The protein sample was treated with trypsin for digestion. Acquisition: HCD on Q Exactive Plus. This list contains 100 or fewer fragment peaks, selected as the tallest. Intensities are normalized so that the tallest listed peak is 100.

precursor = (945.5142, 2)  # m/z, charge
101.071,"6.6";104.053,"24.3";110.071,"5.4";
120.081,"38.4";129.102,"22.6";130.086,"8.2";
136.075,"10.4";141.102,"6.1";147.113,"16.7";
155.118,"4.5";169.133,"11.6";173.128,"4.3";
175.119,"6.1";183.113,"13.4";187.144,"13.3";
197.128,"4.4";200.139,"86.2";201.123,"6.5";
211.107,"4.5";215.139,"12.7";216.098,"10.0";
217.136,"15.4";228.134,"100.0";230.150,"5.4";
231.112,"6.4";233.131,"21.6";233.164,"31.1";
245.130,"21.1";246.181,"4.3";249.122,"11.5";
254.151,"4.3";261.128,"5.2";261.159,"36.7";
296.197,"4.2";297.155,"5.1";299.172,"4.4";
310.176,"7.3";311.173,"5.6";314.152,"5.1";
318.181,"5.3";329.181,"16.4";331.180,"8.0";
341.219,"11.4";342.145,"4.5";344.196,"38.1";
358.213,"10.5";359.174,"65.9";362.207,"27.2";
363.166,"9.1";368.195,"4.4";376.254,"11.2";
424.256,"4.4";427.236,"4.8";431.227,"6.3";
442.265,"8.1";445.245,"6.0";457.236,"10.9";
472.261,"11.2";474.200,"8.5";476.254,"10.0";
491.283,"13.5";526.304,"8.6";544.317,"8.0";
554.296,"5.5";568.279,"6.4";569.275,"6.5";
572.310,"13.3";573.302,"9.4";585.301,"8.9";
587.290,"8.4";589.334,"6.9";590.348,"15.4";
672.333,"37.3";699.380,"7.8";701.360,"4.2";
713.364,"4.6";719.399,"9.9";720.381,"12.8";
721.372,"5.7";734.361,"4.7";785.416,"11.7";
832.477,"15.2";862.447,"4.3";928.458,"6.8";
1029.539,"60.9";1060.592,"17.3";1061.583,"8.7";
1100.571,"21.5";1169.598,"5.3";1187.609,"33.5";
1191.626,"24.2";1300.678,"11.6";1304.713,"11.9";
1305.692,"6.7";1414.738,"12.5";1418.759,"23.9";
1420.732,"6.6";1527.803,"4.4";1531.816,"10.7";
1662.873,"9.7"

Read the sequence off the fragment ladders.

The 2+ precursor at m/z 945.5142 corresponds to a neutral mass of 1889.014 Da.

y-ion series, C-terminus onward, starting at 19.018 (water plus a proton):
y1 147.113: +128.095 = K
y3 376.254: +229.141 = a gap that could be K + T
y4 491.283: +115.029 = D
y5 590.348: +99.065 = V
y6 719.399: +129.051 = E
y7 832.477: +113.078 = L/I
y9 1060.592: +228.115 = a gap that could be D + L/I, or E + V
y10 1191.626: +131.034 = M
y11 1304.713: +113.087 = L/I
y12 1418.759: +114.046 = N
y14 1662.873: +244.114 = a gap that could be F + P, or L/I + M
From the final y ion to the full peptide (MH+): 227.15 = a gap that could be A + R, or K + V

We read the b series from the N-terminus, starting from a proton (1.007):
b2 228.134: +227.127 = a gap that could be A + R, or L/I + N, or Q + V
b3 359.174: +131.040 = M
b4 472.261: +113.087 = L/I
b6 699.380: +227.119 = a gap that could be A + R, or L/I + N, or Q + V
b ion 1300.678: +601.298 = a gap that this step does not resolve

From these steps alone: {227.127}MLNLM{228.115}LEVD{229.141}K. Any L could be I.

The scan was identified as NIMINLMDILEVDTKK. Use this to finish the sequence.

227.127 Da is NI, whose residues add up to 227.127.
228.115 Da is DI, whose residues add up to 228.111.
229.141 Da is TK, whose residues add up to 229.143.
The peptide's calculated mass is 1889.000 Da.

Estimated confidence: 0.90
Fragment assignments:
| m/z | ion |
|---|---|
| 104.053 | immonium M |
| 129.102 | y1-H2O |
| 130.086 | y1-NH3 |
| 147.113 | y1 |
| 200.139 | a2 |
| 211.107 | b2-NH3 |
| 228.134 | b2 |
| 331.180 | a3 |
| 341.219 | internal INL |
| 342.145 | b3-NH3 |
| 358.213 | internal IMI |
| 359.174 | b3 |
| 376.254 | y3 |
| 472.261 | b4 |
| 474.200 | internal NLMD |
| 491.283 | y4 |
| 569.275 | b5-NH3 |
| 590.348 | y5 |
| 699.380 | b6 |
| 701.360 | y12-NH3^2 |
| 719.399 | y6 |
| 832.477 | y7 |
| 1060.592 | y9 |
| 1191.626 | y10 |
| 1300.678 | b11 |
| 1304.713 | y11 |
| 1418.759 | y12 |
| 1531.816 | y13 |
| 1662.873 | y14 |
Further peaks fit a co-eluting peptide: IFTLNLSAPFISQFYK (2+, m/z 945.01): b2 261.159, y2 310.176, b3 362.207, y4 585.301, b5 589.334, y5 672.333, y6 785.416, y8 1029.539, y9 1100.571, y10 1187.609, y12 1414.738